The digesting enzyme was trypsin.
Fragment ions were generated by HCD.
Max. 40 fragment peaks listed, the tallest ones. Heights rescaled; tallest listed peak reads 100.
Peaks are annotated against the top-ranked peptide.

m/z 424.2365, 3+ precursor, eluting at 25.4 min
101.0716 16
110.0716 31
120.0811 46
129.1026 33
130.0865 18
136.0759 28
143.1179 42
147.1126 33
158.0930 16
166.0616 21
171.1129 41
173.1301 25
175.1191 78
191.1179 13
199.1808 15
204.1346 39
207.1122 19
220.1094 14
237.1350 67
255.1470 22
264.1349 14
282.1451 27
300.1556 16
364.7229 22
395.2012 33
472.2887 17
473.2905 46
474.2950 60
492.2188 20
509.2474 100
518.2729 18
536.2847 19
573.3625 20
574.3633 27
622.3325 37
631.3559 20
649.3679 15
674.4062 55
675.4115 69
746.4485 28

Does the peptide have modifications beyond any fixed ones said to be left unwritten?
No modification to report.

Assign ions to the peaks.
imm(H) = 110.0716 | imm(Y) = 136.0759 | y1-NH3 = 158.0930 | y1 = 175.1191 | b2 = 237.1350 | PTT-H2O internal = 282.1451 | PTT internal = 300.1556 | y3 = 395.2012 | y4-NH3 = 492.2188 | y4 = 509.2474 | b5-H2O = 518.2729 | b5 = 536.2847 | y5 = 622.3325 | b6-H2O = 631.3559 | b6 = 649.3679

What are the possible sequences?
VHPTTIINGYR - 0.99

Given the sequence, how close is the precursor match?
The calculated value is m/z 424.2349, and the resulting error is +3.7 ppm.